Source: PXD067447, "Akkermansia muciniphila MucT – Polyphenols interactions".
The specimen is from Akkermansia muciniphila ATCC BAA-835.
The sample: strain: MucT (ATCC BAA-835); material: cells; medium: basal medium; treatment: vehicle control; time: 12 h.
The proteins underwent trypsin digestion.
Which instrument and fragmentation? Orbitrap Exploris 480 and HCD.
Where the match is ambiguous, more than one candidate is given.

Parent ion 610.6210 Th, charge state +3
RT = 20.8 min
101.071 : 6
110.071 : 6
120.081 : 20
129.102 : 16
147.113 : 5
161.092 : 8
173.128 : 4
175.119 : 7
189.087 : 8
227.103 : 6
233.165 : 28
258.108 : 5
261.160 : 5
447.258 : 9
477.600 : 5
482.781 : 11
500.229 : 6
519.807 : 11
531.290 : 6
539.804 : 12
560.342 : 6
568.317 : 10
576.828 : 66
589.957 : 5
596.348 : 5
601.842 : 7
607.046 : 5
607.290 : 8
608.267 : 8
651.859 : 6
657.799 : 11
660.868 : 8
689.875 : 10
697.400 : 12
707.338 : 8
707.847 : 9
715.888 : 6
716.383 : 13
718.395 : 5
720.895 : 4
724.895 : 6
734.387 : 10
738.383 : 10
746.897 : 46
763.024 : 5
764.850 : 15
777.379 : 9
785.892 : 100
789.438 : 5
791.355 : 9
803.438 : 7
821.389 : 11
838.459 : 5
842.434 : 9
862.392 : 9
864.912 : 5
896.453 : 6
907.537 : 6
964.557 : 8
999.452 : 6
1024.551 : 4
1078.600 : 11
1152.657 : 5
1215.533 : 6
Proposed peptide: TSLDVVSEHAAEEESAR - almost certain, 99%
Mods: none | Precursor mass error: -1.5 ppm | Matched intensity: 18% | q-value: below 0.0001 | From protein: Uncharacterized protein (Amuc_1485, B2UL34) | Protein's organism: Akkermansia muciniphila | Measured neutral mass: 1828.841 Da | Order taken from the database: S7-E8, A11-A16
Peak assignments:
101.071 : 6 [n/a]
110.071 : 6 [immonium H]
120.081 : 20 [n/a]
129.102 : 16 [n/a]
147.113 : 5 [n/a]
161.092 : 8 [a2]
173.128 : 4 [n/a]
175.119 : 7 [y1]
189.087 : 8 [b2]
227.103 : 6 [n/a]
233.165 : 28 [n/a]
258.108 : 5 [n/a]
261.160 : 5 [n/a]
447.258 : 9 [n/a]
477.600 : 5 [n/a]
482.781 : 11 [n/a]
500.229 : 6 [y9²⁺]
519.807 : 11 [n/a]
531.290 : 6 [n/a]
539.804 : 12 [n/a]
560.342 : 6 [n/a]
568.317 : 10 [n/a]
576.828 : 66 [n/a]
589.957 : 5 [n/a]
596.348 : 5 [n/a]
601.842 : 7 [n/a]
607.046 : 5 [n/a]
607.290 : 8 [n/a]
608.267 : 8 [y11²⁺]
651.859 : 6 [n/a]
657.799 : 11 [y12²⁺]
660.868 : 8 [n/a]
689.875 : 10 [n/a]
697.400 : 12 [n/a]
707.338 : 8 [y13²⁺]
707.847 : 9 [n/a]
715.888 : 6 [n/a]
716.383 : 13 [n/a]
718.395 : 5 [n/a]
720.895 : 4 [n/a]
724.895 : 6 [n/a]
734.387 : 10 [n/a]
738.383 : 10 [n/a]
746.897 : 46 [n/a]
763.024 : 5 [n/a]
764.850 : 15 [y14²⁺]
777.379 : 9 [n/a]
785.892 : 100 [n/a]
789.438 : 5 [n/a]
791.355 : 9 [y7]
803.438 : 7 [n/a]
821.389 : 11 [y15²⁺]
838.459 : 5 [n/a]
842.434 : 9 [n/a]
862.392 : 9 [y8]
864.912 : 5 [y16²⁺]
896.453 : 6 [n/a]
907.537 : 6 [n/a]
964.557 : 8 [n/a]
999.452 : 6 [y9]
1024.551 : 4 [n/a]
1078.600 : 11 [n/a]
1152.657 : 5 [n/a]
1215.533 : 6 [y11]